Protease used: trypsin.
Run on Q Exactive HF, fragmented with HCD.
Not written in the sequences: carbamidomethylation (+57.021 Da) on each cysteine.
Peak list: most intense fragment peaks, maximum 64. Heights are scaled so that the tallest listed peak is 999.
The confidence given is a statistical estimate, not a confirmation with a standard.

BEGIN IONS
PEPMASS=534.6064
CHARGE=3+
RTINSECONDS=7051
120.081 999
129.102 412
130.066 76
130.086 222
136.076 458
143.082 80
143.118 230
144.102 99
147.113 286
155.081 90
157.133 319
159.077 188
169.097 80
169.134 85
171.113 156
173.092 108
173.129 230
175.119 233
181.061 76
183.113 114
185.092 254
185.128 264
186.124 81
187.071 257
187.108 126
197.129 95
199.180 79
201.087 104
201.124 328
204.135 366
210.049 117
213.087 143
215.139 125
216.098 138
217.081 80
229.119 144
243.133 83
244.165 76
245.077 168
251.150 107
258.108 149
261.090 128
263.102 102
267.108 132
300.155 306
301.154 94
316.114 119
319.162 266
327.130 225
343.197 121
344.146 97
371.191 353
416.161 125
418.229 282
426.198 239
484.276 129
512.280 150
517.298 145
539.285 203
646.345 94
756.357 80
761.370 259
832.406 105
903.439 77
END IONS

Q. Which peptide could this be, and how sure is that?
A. LADAISQAADEVVDGK
How sure: very high, 99%
Other possibilities: none found

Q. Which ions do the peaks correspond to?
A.
129.102 y1-H2O
130.086 y1-NH3
147.113 y1
157.133 a2
185.128 b2
186.124 y2-H2O
187.108 y2-NH3
204.135 y2
258.108 internal ADA
300.155 b3
301.154 y3-H2O
316.114 internal ADE
319.162 y3
343.197 a4
344.146 internal DEV
371.191 b4
418.229 y4
484.276 b5
517.298 y5
646.345 y6
761.370 y7
832.406 y8
903.439 y9